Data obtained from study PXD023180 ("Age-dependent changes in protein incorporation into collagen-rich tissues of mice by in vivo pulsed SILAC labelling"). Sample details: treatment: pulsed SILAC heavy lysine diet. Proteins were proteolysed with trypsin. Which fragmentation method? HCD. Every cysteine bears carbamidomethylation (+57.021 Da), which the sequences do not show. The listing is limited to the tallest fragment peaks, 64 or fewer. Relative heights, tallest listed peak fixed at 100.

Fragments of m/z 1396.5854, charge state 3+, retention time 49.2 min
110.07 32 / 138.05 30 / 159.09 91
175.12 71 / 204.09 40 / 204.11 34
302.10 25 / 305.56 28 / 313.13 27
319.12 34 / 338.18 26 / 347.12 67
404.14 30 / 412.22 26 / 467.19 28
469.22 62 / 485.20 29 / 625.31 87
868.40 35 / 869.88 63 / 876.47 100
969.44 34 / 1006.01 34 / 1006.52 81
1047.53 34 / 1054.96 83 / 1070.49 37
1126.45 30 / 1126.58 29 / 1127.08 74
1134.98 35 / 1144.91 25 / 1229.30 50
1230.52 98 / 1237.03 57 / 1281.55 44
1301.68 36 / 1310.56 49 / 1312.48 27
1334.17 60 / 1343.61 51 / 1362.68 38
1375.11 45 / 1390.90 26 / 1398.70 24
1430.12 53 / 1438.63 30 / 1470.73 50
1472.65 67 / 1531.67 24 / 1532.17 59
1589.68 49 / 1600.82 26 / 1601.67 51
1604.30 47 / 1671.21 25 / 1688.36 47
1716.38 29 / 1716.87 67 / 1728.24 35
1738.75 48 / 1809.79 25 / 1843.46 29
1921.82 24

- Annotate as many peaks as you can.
  175.12 [y(1)] | 338.18 [y(2)] | 469.22 [y(3)] | 625.31 [y(5)] | 868.40 [y(7)] | 969.44 [y(8)] | 1070.49 [y(9)] | 1230.52 [y(10)] | 1343.61 [y(11)] | 1472.65 [y(12)] | 1738.75 [y(14)] | 869.88 [y(14)++] | 1809.79 [y(15)] | 1054.96 [y(18)++] | 1134.98 [y(19)++] | 1237.03 [y(21)++] | 1310.56 [y(22)++] | 1438.63 [y(24)++] | 1531.67 [y(26)++] | 347.12 [b(2)] | 404.14 [b(3)] | 1312.48 [b(11)] | 1430.12 [y(24)-NH3++] | 319.12 [a(2)] | 1390.90 [parent-NH3+++] | 302.10 [int. DAD] | 467.19 [int. AHEE] | 110.07 [Imm-H] | 159.09 [Imm-W] | 1532.17 [y(26)++ isotope]

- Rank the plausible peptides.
  WCGTTQNYDADQKFGFCPMAAHEEICTTNEGVMYR
Match probability: 99%

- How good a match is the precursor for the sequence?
  Referenced to the computed m/z of 1396.5865, the error is -0.8 ppm.

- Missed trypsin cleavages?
  Missed after K13; count 1.